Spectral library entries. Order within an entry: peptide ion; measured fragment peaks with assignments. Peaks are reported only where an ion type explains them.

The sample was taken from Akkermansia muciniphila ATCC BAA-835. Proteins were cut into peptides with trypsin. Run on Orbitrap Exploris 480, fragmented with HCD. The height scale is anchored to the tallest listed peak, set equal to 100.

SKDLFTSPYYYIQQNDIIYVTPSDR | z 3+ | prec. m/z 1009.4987
[101.071, 10] (Q immonium)
[120.080, 16] (F immonium)
[136.076, 33] (Y immonium)
[175.119, 22] (y1)
[290.151, 9] (y2)
[474.230, 55] (y4)
[575.278, 73] (y5)
[674.349, 49] (y6)
[692.363, 11] (b6)
[779.393, 16] (b7)
[837.409, 100] (y7)
[950.493, 69] (y8)
[982.474, 10] (b16(2+))
[1039.515, 10] (b9)
[1063.581, 15] (y9)
[1202.580, 18] (b10)
[1292.647, 16] (y11)
[1293.646, 17] (y11 M+1)
[1365.628, 14] (b11)
[1420.714, 12] (y12)
[1478.720, 10] (b12)
Posterior probability: 98%

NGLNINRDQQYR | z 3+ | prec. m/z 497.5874
[136.076, 9] (Y immonium)
[144.077, 7] (a2)
[172.072, 16] (b2)
[175.119, 11] (y1)
[285.156, 8] (b3)
[433.214, 5] (y6(2+))
[490.238, 24] (y7(2+))
[546.781, 27] (y8(2+))
[594.299, 11] (y4)
[595.290, 18] (y9-17(2+))
[603.802, 100] (y9(2+))
[660.344, 24] (y10(2+))
[688.855, 35] (y11(2+))
[962.445, 5] (y7-17)
Posterior probability: 99%

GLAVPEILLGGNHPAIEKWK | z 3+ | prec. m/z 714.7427
[129.102, 8] (y1-18)
[143.118, 37] (a2)
[171.113, 43] (b2)
[197.128, 12] (internal VP)
[199.108, 6] (internal PE-28)
[227.103, 26] (internal PE)
[242.150, 100] (b3)
[333.192, 12] (y2)
[340.187, 28] (internal PEI)
[453.270, 19] (internal PEIL)
[566.355, 6] (internal PEILL)
[590.326, 9] (y4)
[618.826, 8] (y11(2+))
[675.369, 8] (y12(2+))
[731.908, 12] (y13(2+))
[788.455, 14] (y14(2+))
[852.974, 6] (y15(2+))
[853.478, 8] (y15(2+) M+1)
[871.503, 21] (y7)
[892.996, 8] (y16-17(2+))
[901.503, 100] (y16(2+))
[986.550, 8] (y18(2+))
[987.046, 12] (y18(2+) M+1)
[1236.648, 25] (y11)
[1349.732, 12] (y12)
Posterior probability: 99%

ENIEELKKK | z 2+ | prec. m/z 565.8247
[102.055, 13] (a1)
[129.102, 35] (y1-18)
[130.086, 9] (y1-17)
[147.113, 21] (y1)
[226.082, 20] (b2-18)
[244.093, 37] (b2)
[257.196, 9] (y2-18)
[275.207, 16] (y2)
[339.167, 10] (b3-18)
[403.303, 12] (y3)
[444.281, 9] (y7(2+))
[468.210, 8] (b4-18)
[501.302, 15] (y8(2+))
[516.387, 14] (y4)
[556.820, 100] (precursor-18(2+))
[645.429, 24] (y5)
[774.472, 55] (y6)
[887.557, 31] (y7)
[966.529, 7] (b8-18)
Posterior probability: 99%